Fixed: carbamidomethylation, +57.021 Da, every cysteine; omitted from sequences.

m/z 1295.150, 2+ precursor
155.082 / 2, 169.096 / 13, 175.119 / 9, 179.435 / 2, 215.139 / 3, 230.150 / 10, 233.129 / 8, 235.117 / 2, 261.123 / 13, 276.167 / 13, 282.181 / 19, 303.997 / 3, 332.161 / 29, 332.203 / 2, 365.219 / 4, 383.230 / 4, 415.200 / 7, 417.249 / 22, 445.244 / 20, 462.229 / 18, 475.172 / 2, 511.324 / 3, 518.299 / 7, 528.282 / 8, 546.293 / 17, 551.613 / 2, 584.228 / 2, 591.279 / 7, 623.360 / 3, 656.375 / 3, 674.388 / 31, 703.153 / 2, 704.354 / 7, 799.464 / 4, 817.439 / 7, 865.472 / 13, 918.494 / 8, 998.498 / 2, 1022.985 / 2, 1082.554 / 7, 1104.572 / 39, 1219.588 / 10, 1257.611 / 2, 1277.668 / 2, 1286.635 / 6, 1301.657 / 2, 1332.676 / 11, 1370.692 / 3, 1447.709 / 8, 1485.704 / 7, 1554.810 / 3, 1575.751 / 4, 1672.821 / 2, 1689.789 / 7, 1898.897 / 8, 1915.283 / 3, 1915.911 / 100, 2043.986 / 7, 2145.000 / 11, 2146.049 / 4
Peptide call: YPALTKPENQDIDWTLLEGETR
Conf.: very high
Other contenders: none close
PTMs: none | Molecular formula: C115H177N29O39 | From protein: Plastin-3 (PLS3, P13797) | Residues: 377-398 | Protein's organism: Homo sapiens
Peak identities:
y_1 +R: 175.119
y_2 +T: 276.167
y_4 +GE: 462.229
y_5 +E: 591.279
y_6 +L: 704.354
y_7 +L: 817.439
y_8 +T: 918.494
y_9 +W: 1104.572
y_10 +D: 1219.588
y_11 +I: 1332.676
y_12 +D: 1447.709
y_13 +Q: 1575.751
y_14 +N: 1689.789
y_16 +PE: 1915.911
y_17 +K: 2043.986
b_2 +YP: 261.123
b_3 +A: 332.161
b_4 +L: 445.244
b_5 +T: 546.293
b_6 +K: 674.388
b_11: 1257.611
b_12 +I: 1370.692
b_13 +D: 1485.704
y_16-NH3: 1898.897
b_5-H2O: 528.282
b_6-H2O: 656.375
a_2: 233.129
a_4: 417.249
a_5: 518.299
parent-NH3²⁺: 1286.635
int. PA: 169.096
int. LT: 215.139
int. TK: 230.150
int. PAL: 282.181
int. PALT: 383.230
int. IDW: 415.200
int. PALTK: 511.324
int. PENQD: 584.228

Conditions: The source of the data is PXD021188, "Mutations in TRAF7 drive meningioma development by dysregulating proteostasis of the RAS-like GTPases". The sample is from Homo sapiens. Sample details: material: primary meningeal cells; extract: tryptic digest, total proteome. Protein digestion was performed with trypsin. Analysis was carried out on Q Exactive HF.